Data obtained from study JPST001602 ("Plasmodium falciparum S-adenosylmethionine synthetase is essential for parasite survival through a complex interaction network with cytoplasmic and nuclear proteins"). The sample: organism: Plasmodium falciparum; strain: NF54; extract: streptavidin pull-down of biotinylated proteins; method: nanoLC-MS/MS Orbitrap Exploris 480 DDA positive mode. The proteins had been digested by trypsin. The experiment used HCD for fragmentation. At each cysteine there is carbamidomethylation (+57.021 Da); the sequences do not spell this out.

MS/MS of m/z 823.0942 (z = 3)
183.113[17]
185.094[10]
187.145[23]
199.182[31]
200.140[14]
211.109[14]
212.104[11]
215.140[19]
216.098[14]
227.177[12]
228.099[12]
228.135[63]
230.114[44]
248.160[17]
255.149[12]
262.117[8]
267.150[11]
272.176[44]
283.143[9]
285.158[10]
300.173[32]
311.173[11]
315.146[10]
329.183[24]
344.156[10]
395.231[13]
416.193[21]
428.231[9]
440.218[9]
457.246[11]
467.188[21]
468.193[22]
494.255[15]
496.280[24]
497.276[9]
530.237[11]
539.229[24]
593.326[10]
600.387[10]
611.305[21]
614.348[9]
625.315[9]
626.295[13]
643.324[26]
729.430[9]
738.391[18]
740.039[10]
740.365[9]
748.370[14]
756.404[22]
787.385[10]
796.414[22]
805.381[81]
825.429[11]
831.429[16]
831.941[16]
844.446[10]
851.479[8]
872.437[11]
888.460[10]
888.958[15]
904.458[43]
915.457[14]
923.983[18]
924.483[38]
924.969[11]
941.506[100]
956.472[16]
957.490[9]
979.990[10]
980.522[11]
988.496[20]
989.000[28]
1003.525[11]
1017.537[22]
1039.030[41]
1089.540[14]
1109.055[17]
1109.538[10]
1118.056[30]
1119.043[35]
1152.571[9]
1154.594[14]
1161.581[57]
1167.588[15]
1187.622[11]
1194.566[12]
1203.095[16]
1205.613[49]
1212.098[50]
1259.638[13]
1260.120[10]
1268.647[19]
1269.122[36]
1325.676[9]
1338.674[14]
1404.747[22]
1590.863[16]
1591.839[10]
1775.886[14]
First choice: NQTKLDGVFYFNVPDEVLVNR (probable)
Monoisotopic mass: 2466.2543 Da
Precursor mass error: +2.6 ppm
Explained intensity: 11%
Bonds covered: 7 of 20
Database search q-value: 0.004
Explained peaks: {"941.506": "y8", "924.483": "y8-NH3", "1154.594": "y10", "1003.525": "b9", "344.156": "b3", "844.446": "y7", "600.387": "y5", "729.430": "y6", "740.365": "b7-NH3"}